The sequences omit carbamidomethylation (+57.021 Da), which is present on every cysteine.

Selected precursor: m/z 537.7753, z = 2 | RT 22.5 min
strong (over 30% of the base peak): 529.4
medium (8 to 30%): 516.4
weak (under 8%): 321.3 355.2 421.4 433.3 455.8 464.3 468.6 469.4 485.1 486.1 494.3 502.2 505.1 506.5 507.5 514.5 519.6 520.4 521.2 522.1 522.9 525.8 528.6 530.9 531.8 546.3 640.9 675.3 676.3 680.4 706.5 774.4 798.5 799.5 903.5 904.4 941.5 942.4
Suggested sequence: (+43.01)-KEVEIREE, probability 90%
Monoisotopic mass: 1073.5353 Da
Precursor mass error: +0.7 ppm
Share of listed intensity explained: 14%
Protein: Mannosyl-oligosaccharide 1,2-alpha-mannosidase IA (MAN1A1, P33908)
Order not fixed by the main ion series: none
Ion assignments:
433.3 → y(3)
546.3 → y(4)
675.3 → y(5)
676.3 → y(5) isotope
774.4 → y(6)
798.5 → b(6)
903.5 → y(7)
904.4 → y(7) isotope

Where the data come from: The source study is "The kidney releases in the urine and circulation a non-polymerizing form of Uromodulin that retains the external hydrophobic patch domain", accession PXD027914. The sample was sourced from Homo sapiens. Experimental condition: method: Orbitrap Fusion Lumos, trypsin digest, CID. Digestion: trypsin. Fragmentation was done with CID. MS2 resolution: low (0.5 m/z tolerance).